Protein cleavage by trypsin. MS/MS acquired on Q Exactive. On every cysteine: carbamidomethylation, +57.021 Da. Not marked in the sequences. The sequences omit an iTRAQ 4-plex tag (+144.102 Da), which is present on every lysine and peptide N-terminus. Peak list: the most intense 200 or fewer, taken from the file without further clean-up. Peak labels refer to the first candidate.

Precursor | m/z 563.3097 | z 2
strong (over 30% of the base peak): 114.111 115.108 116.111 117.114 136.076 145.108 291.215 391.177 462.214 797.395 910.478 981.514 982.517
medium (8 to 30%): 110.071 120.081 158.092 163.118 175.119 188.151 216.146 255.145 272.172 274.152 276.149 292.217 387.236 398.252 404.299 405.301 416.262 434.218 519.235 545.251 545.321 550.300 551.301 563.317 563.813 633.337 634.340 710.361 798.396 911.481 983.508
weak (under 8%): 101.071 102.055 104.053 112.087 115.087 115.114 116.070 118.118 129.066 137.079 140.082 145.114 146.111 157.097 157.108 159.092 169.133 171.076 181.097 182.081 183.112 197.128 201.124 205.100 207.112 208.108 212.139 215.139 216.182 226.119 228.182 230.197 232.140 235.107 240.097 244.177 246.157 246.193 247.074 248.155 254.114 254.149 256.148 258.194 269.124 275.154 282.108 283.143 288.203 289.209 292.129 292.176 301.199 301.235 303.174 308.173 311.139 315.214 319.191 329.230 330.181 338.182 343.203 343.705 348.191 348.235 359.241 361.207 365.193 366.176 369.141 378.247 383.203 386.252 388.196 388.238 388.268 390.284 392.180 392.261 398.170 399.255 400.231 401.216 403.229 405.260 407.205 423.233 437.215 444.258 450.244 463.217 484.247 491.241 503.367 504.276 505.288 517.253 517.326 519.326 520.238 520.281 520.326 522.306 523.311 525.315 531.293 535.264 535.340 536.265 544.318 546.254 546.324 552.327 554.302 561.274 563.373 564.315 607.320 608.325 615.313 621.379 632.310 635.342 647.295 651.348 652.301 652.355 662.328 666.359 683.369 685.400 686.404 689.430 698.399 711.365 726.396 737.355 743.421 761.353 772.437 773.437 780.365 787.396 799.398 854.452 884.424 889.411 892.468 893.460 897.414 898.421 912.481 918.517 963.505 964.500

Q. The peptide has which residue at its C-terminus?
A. Arginine [R].

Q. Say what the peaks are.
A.
175.119,y1+
272.172,y2+
400.231,y3+
710.361,y5+
797.395,y6+
910.478,y7+
216.146,b1+
329.230,b2+
416.262,b3+
726.396,b5+
854.452,b6+
157.108,y1-H2O+
158.092,y1-NH3+
255.145,y2-NH3+
383.203,y3-NH3+
780.365,y6-NH3+
892.468,y7-H2O+
893.460,y7-NH3+
398.252,b3-H2O+
545.321,b4-H2O+
188.151,a1+
301.235,a2+
388.268,a3+
698.399,a5+
554.302,p-H2O++
330.181,internal-LSF-H2O
348.191,internal-LSF
398.170,internal-SFY
101.071,Imm-Q
112.087,Imm-R-NH3
120.081,Imm-F
136.076,Imm-Y
145.108,whole tag
114.111,reporter
115.108,reporter
115.114,reporter
116.111,reporter
117.114,reporter
118.118,reporter iso1
137.079,Imm-Y iso1
146.111,whole tag iso1
256.148,y2-NH3+ iso1
399.255,b3-H2O+ iso1
546.324,b4-H2O+ iso1
711.365,y5+ iso1
798.396,y6+ iso1
799.398,y6+ iso2
911.481,y7+ iso1
912.481,y7+ iso2

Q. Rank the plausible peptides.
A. ALSFYQPR
Confidence: 0.99
Next best: none close

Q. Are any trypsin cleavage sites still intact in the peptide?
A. No.

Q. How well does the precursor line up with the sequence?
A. The calculated m/z equals 563.3123; accordingly, the error equals -4.6 ppm.

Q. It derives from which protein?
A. Pregnancy zone protein (Pzp, Q61838), residues 1206 to 1213.